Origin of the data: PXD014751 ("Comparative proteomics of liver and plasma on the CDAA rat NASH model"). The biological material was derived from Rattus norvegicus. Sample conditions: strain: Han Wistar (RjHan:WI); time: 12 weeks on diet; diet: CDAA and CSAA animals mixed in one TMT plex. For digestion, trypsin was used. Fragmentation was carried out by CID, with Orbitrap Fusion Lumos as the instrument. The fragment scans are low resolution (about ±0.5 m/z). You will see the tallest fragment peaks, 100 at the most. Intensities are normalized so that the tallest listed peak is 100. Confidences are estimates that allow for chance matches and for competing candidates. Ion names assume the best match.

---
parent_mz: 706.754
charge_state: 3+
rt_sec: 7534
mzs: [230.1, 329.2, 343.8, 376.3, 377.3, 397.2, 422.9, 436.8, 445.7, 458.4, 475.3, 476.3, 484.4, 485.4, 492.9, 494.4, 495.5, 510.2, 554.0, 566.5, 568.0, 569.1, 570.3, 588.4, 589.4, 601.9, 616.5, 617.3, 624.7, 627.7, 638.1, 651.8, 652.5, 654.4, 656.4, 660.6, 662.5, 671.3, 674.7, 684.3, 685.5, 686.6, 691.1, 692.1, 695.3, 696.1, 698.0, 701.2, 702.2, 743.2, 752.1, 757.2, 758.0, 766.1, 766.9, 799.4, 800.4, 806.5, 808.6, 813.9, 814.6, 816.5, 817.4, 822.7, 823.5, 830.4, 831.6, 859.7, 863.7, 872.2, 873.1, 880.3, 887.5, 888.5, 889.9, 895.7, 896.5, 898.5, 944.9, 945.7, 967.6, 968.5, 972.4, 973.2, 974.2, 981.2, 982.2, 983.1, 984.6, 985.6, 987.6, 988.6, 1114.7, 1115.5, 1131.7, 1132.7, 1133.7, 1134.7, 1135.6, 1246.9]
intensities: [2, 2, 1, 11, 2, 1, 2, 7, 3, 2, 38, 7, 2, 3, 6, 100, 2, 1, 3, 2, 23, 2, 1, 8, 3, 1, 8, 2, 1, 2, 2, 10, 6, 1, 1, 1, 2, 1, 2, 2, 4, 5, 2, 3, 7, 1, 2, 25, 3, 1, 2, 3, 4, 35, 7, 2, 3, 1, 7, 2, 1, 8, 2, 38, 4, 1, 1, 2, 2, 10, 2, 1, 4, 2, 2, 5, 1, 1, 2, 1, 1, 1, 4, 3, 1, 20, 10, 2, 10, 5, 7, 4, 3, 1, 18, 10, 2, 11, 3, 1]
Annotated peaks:
| m/z | ion |
|---|---|
| 376.3 | y1 |
| 475.3 | y2 |
| 588.4 | y3 |
| 816.5 | y5 |
| 887.5 | y6 |
| 984.6 | y7 |
| 492.9 | y7++ |
| 1131.7 | y8 |
| 895.7 | y12++ |
| 686.6 | b2 |
| 436.8 | b4++ |
| 987.6 | b5 |
| 494.4 | b5++ |
| 1134.7 | b6 |
| 568.0 | b6++ |
| 616.5 | b7++ |
| 651.8 | b8++ |
| 766.1 | b10++ |
| 822.7 | b11++ |
| 872.2 | b12++ |
| 685.5 | y4-NH3 |
| 701.2 | p-H2O+++ |
| 377.3 | y1 iso1 |
| 476.3 | y2 iso1 |
| 589.4 | y3 iso1 |
| 817.4 | y5 iso1 |
| 888.5 | y6 iso1 |
| 985.6 | y7 iso1 |
| 988.6 | b5 iso1 |
| 1132.7 | y8 iso1 |
| 1135.6 | b6 iso1 |
What it could be:
1) (+229.16)-VK(+229.16)GEDFPANNIVK(+229.16) 99%
Molecular formula: C88[13C]12H163N20[15N]3O26
Source protein: Translocon-associated protein subunit alpha (Ssr1, Q7TPJ0)
Measured neutral mass: 2117.240 Da
Peptide ends: one end was not made by the enzyme